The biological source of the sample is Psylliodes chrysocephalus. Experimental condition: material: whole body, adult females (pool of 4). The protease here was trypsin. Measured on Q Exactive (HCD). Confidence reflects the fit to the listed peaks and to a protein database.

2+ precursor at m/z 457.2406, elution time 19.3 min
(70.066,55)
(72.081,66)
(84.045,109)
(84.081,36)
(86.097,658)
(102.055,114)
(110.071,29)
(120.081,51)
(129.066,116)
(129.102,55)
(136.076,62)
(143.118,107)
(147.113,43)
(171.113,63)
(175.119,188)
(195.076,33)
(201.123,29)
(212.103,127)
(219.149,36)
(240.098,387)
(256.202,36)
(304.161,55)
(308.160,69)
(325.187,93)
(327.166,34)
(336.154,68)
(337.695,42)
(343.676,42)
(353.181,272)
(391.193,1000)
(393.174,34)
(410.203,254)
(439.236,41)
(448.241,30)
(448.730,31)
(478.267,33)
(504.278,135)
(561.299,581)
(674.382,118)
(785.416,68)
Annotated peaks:
y1 175.119
y6++ 343.676
b2 171.113
b4 325.187
a2 143.118
prec-H2O++ 448.241
prec-NH3++ 448.730
imm. P 70.066
imm. V 72.081
imm. E-H2O 84.045
imm. L/I 86.097
imm. E 102.055
Candidates, best first:
* GLGPEVEGR	70%
Measured neutral mass: 912.467 Da